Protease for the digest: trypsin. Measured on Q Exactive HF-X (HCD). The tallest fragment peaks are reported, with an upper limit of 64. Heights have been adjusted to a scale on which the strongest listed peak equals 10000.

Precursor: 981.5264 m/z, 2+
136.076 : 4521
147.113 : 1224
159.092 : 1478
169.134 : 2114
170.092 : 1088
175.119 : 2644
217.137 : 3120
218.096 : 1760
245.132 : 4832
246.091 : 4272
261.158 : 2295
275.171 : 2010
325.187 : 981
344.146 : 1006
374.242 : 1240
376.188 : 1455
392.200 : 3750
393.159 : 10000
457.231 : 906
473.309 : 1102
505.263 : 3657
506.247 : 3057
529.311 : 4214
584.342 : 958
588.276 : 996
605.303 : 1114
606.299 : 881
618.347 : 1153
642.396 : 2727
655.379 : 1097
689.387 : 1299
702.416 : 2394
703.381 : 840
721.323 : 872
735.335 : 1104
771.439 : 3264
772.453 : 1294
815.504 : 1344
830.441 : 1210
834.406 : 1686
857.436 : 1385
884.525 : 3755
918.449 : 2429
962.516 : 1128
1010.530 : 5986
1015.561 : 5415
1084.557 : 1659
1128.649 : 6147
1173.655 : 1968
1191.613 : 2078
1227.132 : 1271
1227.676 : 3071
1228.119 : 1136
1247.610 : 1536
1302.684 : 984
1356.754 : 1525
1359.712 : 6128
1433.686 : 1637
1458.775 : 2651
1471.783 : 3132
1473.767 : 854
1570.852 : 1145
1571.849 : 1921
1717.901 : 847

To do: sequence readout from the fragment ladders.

A neutral mass of 1961.038 Da follows from the precursor at m/z 981.5264 with charge 2+.

y-ion series, C-terminus onward, starting at 19.018 (water plus a proton):
y1 175.119: +156.101 = R
y? 529.311: +354.192 = a gap, left open
y? 642.396: +113.085 = L/I
y? 771.439: +129.043 = E
y? 884.525: +113.086 = L/I
y? 1015.561: +131.036 = M
y? 1128.649: +113.088 = L/I
y? 1356.754: +228.105 = a gap that could be D + L/I, or E + V, or M + P, or N + N
y? 1471.783: +115.029 = D
y? 1570.852: +99.069 = V
y? 1717.901: +147.049 = F
MH+ exceeds the last y ion by 244.14, corresponding to a gap that could be L/I + M

b series, read from the N-terminus, beginning at a proton (1.007):
b2 245.132: +244.125 = a gap that could be F + P, or L/I + M
b3 392.200: +147.068 = F
b5 606.299: +214.099 = a gap that could be D + V
b6 735.335: +129.036 = E
b7 834.406: +99.071 = V
b? 1191.613: +357.207 = a gap, left open

These steps get as far as <gap 244.125>FVDEVLMLEL<gap 354.192>R, leaving the gaps open. Mass does not tell L from I, so L stands for either.

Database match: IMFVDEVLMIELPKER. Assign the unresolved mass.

IM weighs 244.125, for the gap of 244.125.
PKE weighs 354.190, for the gap of 354.192.
The peptide's calculated mass is 1961.037 Da.

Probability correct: 0.99
Annotated peaks: y1 = 175.119; a2 = 217.137; b2 = 245.132; VDE internal = 344.146; b3 = 392.200; DEVL internal = 457.231; y4 = 529.311; b5 = 606.299; y5 = 642.396; b6 = 735.335; y6 = 771.439; b7 = 834.406; y7 = 884.525; y8 = 1015.561; y9 = 1128.649; b10 = 1191.613; y11 = 1356.754; y12 = 1471.783; y13 = 1570.852; y13 M+1 = 1571.849; y14 = 1717.901